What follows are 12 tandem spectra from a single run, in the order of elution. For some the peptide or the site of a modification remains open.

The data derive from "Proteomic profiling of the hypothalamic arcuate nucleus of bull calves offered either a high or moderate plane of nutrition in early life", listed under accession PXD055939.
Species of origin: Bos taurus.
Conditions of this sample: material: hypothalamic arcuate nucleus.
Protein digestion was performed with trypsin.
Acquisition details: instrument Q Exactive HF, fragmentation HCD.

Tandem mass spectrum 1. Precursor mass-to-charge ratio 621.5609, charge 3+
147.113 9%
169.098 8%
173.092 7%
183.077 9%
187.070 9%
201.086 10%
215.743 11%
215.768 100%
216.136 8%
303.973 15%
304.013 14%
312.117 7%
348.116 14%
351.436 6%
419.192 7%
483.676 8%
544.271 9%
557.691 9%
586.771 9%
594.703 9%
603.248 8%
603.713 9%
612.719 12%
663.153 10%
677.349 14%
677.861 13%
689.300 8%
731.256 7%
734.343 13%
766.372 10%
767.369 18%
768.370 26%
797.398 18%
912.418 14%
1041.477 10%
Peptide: unassigned

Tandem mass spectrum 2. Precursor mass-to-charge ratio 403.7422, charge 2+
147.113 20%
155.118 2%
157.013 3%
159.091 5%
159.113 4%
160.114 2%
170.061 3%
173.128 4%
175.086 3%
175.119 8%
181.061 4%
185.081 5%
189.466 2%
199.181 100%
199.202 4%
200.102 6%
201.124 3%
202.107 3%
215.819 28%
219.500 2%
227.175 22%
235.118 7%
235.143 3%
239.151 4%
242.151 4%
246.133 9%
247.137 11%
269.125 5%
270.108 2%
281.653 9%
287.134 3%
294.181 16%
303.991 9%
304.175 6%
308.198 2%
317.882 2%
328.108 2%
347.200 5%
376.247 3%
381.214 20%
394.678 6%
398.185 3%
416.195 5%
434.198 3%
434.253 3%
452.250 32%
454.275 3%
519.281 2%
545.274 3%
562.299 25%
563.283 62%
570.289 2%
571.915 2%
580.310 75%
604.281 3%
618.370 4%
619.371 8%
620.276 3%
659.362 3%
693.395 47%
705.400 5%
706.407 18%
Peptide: LLQASFK 95%
Chemical formula: C38H63N9O10
Theoretical neutral mass: 805.4698 Da
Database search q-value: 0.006
Protein: Microtubule-associated protein RP/EB family member 2 (MAPRE2, Q3SZP2)
Fragment annotation:
a2: 199.181
y5: 580.310
y5-NH3: 563.283
y6: 693.395
y4: 452.250
y5-H2O: 562.299
b2: 227.175
y3: 381.214
y1: 147.113
y2: 294.181
y5-H2O^2: 281.653
int. QA: 200.102
int. QAS-H2O: 269.125
y6^2: 347.200
int. LQ: 242.151
int. QAS: 287.134

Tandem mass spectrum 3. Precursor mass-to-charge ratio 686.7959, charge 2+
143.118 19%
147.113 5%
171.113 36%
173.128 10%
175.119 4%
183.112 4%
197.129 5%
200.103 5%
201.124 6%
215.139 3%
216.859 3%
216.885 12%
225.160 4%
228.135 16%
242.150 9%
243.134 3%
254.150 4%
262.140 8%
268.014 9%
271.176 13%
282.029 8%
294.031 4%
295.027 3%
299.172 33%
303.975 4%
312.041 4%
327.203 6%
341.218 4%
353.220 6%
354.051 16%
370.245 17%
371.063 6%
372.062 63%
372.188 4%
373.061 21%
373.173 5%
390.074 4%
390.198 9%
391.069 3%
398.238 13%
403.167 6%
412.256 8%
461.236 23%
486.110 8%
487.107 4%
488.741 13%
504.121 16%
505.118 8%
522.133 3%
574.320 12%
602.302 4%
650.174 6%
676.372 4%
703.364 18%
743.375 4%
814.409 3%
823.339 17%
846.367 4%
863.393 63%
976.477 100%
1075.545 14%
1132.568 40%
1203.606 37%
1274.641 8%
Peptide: no reliable match
Part of the spectrum fits: VAAGVLC[Carbamidomethyl]ELAQDK (2+, m/z 687.36): y1 147.113, b2 171.113, b3 242.150, y2 262.140, b4 299.172, y3 390.198, b5 398.238, y4 461.236, y5 574.320, y6 703.364, y7 863.393, y8 976.477, y9 1075.545, y10 1132.568, y11 1203.606, y12 1274.641

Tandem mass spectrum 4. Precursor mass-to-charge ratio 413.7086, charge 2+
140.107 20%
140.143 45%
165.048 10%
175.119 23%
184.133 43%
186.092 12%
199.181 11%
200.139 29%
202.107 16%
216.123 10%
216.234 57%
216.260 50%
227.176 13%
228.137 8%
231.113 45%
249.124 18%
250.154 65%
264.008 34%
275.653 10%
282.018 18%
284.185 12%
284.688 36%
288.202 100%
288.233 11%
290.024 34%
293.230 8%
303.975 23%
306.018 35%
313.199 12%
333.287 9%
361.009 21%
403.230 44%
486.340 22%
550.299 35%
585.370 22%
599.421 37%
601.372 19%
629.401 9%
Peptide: no confident match

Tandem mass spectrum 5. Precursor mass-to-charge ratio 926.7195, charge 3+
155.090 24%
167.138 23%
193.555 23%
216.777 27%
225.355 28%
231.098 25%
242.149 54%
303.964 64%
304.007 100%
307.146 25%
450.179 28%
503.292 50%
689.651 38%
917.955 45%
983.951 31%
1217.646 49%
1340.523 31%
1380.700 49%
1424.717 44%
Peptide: unknown

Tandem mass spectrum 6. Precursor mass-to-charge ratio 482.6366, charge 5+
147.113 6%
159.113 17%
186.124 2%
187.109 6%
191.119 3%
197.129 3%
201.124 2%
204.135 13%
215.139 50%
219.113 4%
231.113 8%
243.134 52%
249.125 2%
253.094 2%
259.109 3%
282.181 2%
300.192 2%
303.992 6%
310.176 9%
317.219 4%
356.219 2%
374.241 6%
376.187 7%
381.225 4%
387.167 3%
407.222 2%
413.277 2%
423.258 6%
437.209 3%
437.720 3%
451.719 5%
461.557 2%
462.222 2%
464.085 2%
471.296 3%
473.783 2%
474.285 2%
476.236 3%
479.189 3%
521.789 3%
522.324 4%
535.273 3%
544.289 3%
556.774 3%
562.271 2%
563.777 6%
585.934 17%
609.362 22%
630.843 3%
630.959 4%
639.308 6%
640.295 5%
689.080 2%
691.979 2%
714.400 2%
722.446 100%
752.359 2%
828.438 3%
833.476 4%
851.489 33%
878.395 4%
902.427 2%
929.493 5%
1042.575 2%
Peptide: LELC[Carbamidomethyl]FLRWEEDEC[Carbamidomethyl]GAALLGK 60%
Fragment annotation:
b2: 243.134
a2: 215.139
y3^2: 159.113
y2: 204.135
y1: 147.113
y2-NH3: 187.109
y3: 317.219
y3-NH3: 300.192
y4-NH3: 413.277
b3: 356.219
y2-H2O: 186.124
Further peaks fit a co-eluting peptide: LELSVLYK (2+, m/z 482.79): y2 310.176, y3 423.258, y5 609.362, y6 722.446, y7 851.489

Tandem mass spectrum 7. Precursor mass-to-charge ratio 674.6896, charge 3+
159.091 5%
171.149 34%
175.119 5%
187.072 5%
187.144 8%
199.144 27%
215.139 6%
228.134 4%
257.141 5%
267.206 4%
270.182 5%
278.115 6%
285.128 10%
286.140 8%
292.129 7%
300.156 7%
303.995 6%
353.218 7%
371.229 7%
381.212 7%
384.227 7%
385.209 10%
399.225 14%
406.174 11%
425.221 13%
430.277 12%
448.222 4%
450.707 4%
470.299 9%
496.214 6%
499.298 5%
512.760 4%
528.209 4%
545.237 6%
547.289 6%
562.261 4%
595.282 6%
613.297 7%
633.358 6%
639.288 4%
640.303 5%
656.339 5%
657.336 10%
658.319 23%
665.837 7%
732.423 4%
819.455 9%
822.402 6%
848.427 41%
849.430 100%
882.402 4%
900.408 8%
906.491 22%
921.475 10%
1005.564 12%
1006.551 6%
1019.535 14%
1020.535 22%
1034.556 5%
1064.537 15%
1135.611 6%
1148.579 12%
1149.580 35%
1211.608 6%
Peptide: none found

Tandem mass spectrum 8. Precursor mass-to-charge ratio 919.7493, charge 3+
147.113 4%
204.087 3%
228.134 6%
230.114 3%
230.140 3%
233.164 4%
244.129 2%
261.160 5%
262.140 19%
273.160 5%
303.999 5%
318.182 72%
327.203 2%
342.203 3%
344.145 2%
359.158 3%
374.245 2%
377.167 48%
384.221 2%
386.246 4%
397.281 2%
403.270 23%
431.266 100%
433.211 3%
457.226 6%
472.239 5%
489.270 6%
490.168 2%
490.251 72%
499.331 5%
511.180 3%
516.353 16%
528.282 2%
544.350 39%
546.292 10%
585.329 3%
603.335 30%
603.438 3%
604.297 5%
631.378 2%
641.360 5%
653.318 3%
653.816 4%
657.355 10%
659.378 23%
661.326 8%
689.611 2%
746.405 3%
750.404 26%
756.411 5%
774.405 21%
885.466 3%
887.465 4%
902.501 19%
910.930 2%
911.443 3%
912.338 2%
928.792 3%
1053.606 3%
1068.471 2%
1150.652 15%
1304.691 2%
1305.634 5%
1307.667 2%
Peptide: no reliable match

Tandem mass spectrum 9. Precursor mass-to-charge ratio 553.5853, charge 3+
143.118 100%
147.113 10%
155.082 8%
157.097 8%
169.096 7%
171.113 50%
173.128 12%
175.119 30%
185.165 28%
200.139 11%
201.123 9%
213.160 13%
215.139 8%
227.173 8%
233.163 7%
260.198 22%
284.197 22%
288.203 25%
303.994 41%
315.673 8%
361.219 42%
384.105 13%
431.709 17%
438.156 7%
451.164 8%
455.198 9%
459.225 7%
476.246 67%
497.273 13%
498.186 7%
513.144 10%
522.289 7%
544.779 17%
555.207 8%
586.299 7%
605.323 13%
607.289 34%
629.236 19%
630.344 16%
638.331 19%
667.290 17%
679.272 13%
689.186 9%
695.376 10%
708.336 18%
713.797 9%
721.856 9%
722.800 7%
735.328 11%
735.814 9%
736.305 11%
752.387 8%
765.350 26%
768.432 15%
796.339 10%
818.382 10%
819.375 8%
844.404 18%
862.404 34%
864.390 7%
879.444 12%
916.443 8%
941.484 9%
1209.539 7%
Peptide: no confident match

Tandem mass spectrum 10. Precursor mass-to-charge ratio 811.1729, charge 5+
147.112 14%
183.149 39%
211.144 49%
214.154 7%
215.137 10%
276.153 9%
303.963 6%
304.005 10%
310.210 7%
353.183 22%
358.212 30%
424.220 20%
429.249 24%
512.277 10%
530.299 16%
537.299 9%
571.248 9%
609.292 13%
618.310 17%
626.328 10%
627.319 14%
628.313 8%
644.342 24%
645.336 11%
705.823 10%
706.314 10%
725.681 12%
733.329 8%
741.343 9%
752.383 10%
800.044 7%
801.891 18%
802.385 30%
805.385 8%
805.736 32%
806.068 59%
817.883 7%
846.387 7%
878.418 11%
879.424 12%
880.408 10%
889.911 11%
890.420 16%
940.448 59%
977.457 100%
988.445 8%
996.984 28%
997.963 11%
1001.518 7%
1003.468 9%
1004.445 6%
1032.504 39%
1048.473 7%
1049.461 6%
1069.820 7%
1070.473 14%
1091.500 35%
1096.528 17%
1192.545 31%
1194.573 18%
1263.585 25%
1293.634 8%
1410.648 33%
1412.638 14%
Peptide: no peptide assigned

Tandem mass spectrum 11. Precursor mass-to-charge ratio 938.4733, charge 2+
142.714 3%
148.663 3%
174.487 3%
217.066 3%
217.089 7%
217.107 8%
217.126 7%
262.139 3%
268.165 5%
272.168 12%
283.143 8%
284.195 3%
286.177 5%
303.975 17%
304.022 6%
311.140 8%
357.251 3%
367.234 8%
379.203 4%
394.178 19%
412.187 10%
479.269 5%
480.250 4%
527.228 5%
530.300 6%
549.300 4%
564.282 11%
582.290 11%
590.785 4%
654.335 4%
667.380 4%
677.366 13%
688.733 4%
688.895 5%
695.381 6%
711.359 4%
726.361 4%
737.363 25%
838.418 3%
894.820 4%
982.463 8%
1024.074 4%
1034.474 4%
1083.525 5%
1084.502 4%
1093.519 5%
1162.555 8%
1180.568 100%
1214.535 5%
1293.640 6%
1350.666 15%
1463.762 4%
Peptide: unassigned

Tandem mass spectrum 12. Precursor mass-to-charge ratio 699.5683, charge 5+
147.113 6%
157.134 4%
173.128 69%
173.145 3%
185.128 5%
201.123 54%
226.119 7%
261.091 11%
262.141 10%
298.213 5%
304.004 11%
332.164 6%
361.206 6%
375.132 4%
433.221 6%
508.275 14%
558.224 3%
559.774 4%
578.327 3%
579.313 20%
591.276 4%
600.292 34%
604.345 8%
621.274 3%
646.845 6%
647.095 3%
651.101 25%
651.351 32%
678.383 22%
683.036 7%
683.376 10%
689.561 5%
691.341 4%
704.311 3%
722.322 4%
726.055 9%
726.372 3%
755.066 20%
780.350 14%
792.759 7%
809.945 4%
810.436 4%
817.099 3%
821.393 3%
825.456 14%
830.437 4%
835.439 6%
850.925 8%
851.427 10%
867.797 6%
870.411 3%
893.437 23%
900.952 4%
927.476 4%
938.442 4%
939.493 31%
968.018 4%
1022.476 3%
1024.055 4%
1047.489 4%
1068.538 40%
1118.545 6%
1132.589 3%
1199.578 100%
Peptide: unknown
Part of the spectrum fits: TVMENFVAFVDK (2+, m/z 700.35): y1 147.113, b2 201.123, y2 262.141, b3 332.164, y3 361.206, y4 508.275, y5 579.313, y6 678.383, b6 722.322, y8 939.493, y9 1068.538, y10 1199.578